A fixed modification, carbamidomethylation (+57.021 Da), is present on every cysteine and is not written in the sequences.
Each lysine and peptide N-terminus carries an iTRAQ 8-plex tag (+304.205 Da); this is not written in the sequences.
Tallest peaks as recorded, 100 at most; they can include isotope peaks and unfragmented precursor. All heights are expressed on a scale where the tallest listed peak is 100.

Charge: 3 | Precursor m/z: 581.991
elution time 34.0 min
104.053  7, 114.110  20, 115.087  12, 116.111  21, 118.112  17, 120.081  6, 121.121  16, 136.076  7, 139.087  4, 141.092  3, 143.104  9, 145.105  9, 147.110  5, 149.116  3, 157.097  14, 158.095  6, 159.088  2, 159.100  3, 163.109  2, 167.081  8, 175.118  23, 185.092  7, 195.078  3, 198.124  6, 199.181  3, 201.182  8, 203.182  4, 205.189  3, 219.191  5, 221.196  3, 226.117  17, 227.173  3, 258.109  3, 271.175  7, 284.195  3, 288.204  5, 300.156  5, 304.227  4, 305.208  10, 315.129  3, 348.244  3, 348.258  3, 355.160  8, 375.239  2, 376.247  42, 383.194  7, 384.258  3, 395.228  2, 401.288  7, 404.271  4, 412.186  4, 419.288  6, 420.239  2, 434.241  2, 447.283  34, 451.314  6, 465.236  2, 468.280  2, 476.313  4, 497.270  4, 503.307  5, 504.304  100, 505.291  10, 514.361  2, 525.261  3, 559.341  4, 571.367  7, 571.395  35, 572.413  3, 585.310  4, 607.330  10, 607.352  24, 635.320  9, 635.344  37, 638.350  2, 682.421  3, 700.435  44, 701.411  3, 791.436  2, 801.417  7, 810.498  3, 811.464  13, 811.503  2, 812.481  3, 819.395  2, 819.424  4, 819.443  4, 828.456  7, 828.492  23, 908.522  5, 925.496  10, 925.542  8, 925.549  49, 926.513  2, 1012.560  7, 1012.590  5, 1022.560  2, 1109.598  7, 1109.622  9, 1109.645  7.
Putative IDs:
#1 AAGMPSPQEGLLLR [99%]
Modifications: only the fixed ones; Molecular formula: C69[13C]7H130N21[15N]O22S; Monoisotopic mass: 1742.9656 Da; Share of listed intensity explained: 71%; Backbone bonds with an ion: 13 of 13; Measured neutral mass: 1742.951 Da; Residues whose order the peaks leave open: none
Assignments:
* 104.053 = imm M
* 114.110 = reporter
* 116.111 = reporter
* 118.112 = reporter
* 121.121 = reporter
* 157.097 = PS-CO internal
* 158.095 = y1-NH3+
* 167.081 = PS-H2O internal
* 175.118 = y1+
* 185.092 = PS internal
* 198.124 = PQ-CO internal
* 226.117 = PQ internal
* 258.109 = QE internal
* 271.175 = y2-NH3+
* 284.195 = GLL internal
* 288.204 = y2+
* 300.156 = EGL internal
* 315.129 = QEG internal
* 348.258 = a1+
* 355.160 = PQE internal
* 376.247 = b1+
* 384.258 = y3-NH3+
* 401.288 = y3+
* 419.288 = a2+
* 447.283 = b2+
* 476.313 = a3+
* 504.304 = b3+
* 514.361 = y4+
* 571.395 = y5+
* 607.352 = a4+
* 635.344 = b4+
* 638.350 = PQEGLL internal
* 682.421 = y6-H2O+
* 700.435 = y6+
* 791.436 = a6+
* 801.417 = b6-H2O+
* 810.498 = y7-H2O+
* 811.464 = y7-NH3+
* 811.503 = y7-H2O+ isotope
* 819.443 = b6+
* 828.492 = y7+
* 908.522 = y8-NH3+
* 925.549 = y8+
* 1012.590 = y9+
* 1109.622 = y10+

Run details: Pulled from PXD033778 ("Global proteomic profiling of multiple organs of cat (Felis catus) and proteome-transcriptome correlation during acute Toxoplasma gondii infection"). The specimen is from Felis catus. The proteins had been digested by trypsin. The instrument used was TripleTOF 5600.